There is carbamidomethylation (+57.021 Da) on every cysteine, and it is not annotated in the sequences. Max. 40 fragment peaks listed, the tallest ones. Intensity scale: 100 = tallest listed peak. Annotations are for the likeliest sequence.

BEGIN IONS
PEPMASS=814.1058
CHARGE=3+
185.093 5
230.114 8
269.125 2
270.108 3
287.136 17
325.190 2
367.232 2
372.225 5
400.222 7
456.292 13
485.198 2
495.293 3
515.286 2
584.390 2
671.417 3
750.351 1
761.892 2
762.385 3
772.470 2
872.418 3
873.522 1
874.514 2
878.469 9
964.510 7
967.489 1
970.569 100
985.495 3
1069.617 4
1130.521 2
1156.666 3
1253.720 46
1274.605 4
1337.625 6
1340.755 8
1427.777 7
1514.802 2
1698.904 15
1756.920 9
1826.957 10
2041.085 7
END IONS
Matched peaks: {"970.569": "y(9)+", "1253.720": "y(12)+", "287.136": "b(3)+", "1698.904": "y(17)+", "456.292": "y(4)+", "1826.957": "y(19)+", "878.469": "y(18)++", "230.114": "b(2)+", "1340.755": "y(13)+", "964.510": "y(20)++", "2041.085": "y(21)+", "1427.777": "y(14)+", "400.222": "b(4)+", "185.093": "PS internal", "372.225": "a(4)+", "270.108": "b(3)-NH3+", "495.293": "b(5)-H2O+", "1156.666": "y(11)+", "671.417": "y(6)+", "772.470": "y(7)+", "584.390": "y(5)+", "515.286": "PTTSK internal", "1514.802": "y(15)+", "269.125": "b(3)-H2O+", "873.522": "y(8)+"}
Best hit: TQGLLTAGPSSSSPSVPTTSKPLAR
Posterior probability: 0.99
Other candidates: -
Mods: none
Mass error: -0.6 ppm
Matched intensity: 86%
Backbone bonds with an ion: 18 of 24
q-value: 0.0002
Precursor neutral mass: 2439.296 Da

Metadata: The sample material stems from Verticillium dahliae JR2. Experimental condition: strain: JR2; material: mycelium; medium: potato dextrose medium; time: 72 h growth; extract: GFP-Trap affinity pull-down. The protease used was trypsin. The mass spectrometer was Q Exactive HF. Fragment m/z values are singly charged equivalents where a charge could be assigned, and as recorded otherwise.